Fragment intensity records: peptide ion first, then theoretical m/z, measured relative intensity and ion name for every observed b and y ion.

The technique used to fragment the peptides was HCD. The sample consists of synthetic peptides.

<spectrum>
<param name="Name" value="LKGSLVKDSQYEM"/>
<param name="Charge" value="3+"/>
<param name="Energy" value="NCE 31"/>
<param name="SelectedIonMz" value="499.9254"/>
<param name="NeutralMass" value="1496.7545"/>
<MZ>150.058 242.186 279.101 299.208 386.240 421.261 464.777 499.324 528.806 556.768 598.392 610.338 674.859 726.487 841.514 900.377 928.546 1056.605 1219.668</MZ>
<relInt>1.00 0.20 0.08 0.02 0.06 0.01 0.04 0.09 0.32 0.01 0.27 0.18 0.09 0.03 0.02 0.02 0.01 0.03 0.01</relInt>
<ion>"y1" "b2" "y2" "b3" "b4" "b8++" "b9++" "b5" "b10++" "y9++" "b6" "b11++" "b12++" "b7" "b8" "y7" "b9" "b10" "b11"</ion>
</spectrum>

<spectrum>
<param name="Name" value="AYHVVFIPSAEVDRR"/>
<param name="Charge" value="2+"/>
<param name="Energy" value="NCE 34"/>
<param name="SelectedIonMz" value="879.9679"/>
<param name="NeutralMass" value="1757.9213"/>
<MZ>175.119 331.220 372.167 465.244 471.235 545.315 570.303 595.320 644.854 694.388 717.372 762.918 830.456 844.449 929.480 1042.564 1189.632 1288.701 1387.769 1428.716 1584.817</MZ>
<relInt>0.25 0.33 1.00 0.02 0.50 0.02 0.28 0.01 0.03 0.04 0.22 0.14 0.11 0.02 0.23 0.05 0.10 0.12 0.04 0.02 0.01</relInt>
<ion>"y1" "y2" "b3" "y8++" "b4" "y4" "b5" "y10++" "y11++" "y12++" "b6" "y13++" "b7" "y14++" "y8" "y9" "y10" "y11" "y12" "b13" "b14"</ion>
</spectrum>

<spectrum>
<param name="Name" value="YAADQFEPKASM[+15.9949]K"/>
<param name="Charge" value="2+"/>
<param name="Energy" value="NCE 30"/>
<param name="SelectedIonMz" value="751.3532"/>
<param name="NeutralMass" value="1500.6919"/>
<MZ>147.113 235.108 294.148 306.145 381.180 421.172 452.217 541.271 549.230 598.784 634.303 669.822 677.365 696.299 806.408 825.341 953.476 1081.535 1267.599</MZ>
<relInt>0.16 1.00 0.14 0.18 0.18 0.29 0.16 0.14 0.21 0.28 0.52 0.22 0.94 0.09 0.35 0.11 0.52 0.17 0.22</relInt>
<ion>"y1" "b2" "y2" "b3" "y3" "b4" "y4" "y9++" "b5" "y10++" "y11++" "y12++" "y6" "b6" "y7" "b7" "y8" "y9" "y11"</ion>
</spectrum>

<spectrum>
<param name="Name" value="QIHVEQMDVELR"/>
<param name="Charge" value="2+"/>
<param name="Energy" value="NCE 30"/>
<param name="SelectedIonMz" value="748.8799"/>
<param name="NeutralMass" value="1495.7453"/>
<MZ>175.119 242.150 288.203 379.209 417.246 478.277 491.227 516.314 607.320 628.309 631.341 684.851 762.381 890.440 981.446 1019.483 1080.514 1118.551 1209.557 1255.610</MZ>
<relInt>0.30 0.02 0.62 0.34 0.14 0.04 0.01 0.53 0.07 0.94 0.18 0.07 0.14 0.26 0.06 1.00 0.02 0.69 0.06 0.39</relInt>
<ion>"y1" "b2" "y2" "b3" "y3" "b4" "b8++" "y4" "b5" "y10++" "y5" "y11++" "y6" "y7" "b8" "y8" "b9" "y9" "b10" "y10"</ion>
</spectrum>

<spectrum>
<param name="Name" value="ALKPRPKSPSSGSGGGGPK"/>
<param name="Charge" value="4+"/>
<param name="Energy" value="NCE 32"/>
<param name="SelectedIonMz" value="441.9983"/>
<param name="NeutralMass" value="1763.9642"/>
<MZ>147.113 185.128 208.119 236.629 244.166 280.145 301.187 325.875 354.885 358.208 415.230 439.782 472.251 484.923 527.622 531.825 559.283 603.851 616.305 703.337 726.881 790.369</MZ>
<relInt>0.07 0.08 0.04 0.06 0.28 0.16 0.17 0.04 0.03 0.27 0.42 0.08 1.00 0.05 0.08 0.07 0.51 0.09 0.41 0.20 0.10 0.04</relInt>
<ion>"y1" "b2" "y5++" "y6++" "y2" "y7++" "y3" "b9+++" "b10+++" "y4" "y5" "b8++" "y6" "y16+++" "y17+++" "b10++" "y7" "b12++" "y8" "y9" "y16++" "y10"</ion>
</spectrum>

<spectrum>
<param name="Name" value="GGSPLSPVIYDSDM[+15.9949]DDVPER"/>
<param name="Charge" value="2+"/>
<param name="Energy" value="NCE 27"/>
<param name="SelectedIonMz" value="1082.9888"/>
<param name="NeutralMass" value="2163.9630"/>
<MZ>175.119 299.135 401.214 412.219 499.251 500.283 615.310 695.372 730.337 808.456 833.867 877.372 877.383 971.520 982.451 1079.431 1194.458 1357.521 1470.605 1666.726 1753.759</MZ>
<relInt>0.19 0.16 0.85 0.18 0.81 0.32 0.10 0.17 0.08 0.26 0.22 0.22 0.22 0.11 0.16 0.23 0.28 0.61 0.35 1.00 0.13</relInt>
<ion>"y1" "b4" "y3" "b5" "b6" "y4" "y5" "b8" "y6" "b9" "y14++" "y7" "y15++" "b10" "y17++" "y9" "y10" "y11" "y12" "y14" "y15"</ion>
</spectrum>

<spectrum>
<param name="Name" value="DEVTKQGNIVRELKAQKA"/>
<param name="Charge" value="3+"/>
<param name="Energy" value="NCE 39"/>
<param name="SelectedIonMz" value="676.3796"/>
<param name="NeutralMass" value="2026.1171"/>
<MZ>218.150 245.077 344.145 346.208 417.246 445.193 545.341 663.896 685.357 701.346 727.926 791.973 842.497 1326.785 1454.844</MZ>
<relInt>0.30 1.00 0.11 0.03 0.06 0.06 0.03 0.05 0.02 0.03 0.08 0.05 0.06 0.03 0.02</relInt>
<ion>"y2" "b2" "b3" "y3" "y4" "b4" "y5" "y12++" "b12++" "b6" "y13++" "y14++" "y15++" "y12" "y13"</ion>
</spectrum>

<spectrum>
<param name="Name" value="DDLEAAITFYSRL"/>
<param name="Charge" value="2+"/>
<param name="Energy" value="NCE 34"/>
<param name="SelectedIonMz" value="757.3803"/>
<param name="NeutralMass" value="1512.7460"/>
<MZ>132.102 231.061 288.203 344.145 375.235 473.188 538.298 544.225 615.262 685.367 728.346 786.414 829.394 899.499 970.536 1041.573 1170.615 1283.699</MZ>
<relInt>0.01 0.29 0.07 0.35 0.14 0.22 0.23 0.20 0.18 0.32 0.02 1.00 0.01 0.64 0.60 0.67 0.30 0.02</relInt>
<ion>"y1" "b2" "y2" "b3" "y3" "b4" "y4" "b5" "b6" "y5" "b7" "y6" "b8" "y7" "y8" "y9" "y10" "y11"</ion>
</spectrum>

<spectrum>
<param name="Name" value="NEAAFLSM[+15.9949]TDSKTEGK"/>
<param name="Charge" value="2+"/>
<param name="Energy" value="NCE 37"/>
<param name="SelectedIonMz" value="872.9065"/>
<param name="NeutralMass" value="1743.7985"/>
<MZ>147.113 204.134 244.093 315.130 386.167 434.225 533.235 562.320 649.352 764.378 1099.494</MZ>
<relInt>0.05 0.21 0.99 1.00 0.47 0.16 0.11 0.09 0.27 0.12 0.20</relInt>
<ion>"y1" "y2" "b2" "b3" "b4" "y4" "b5" "y5" "y6" "y7" "y10"</ion>
</spectrum>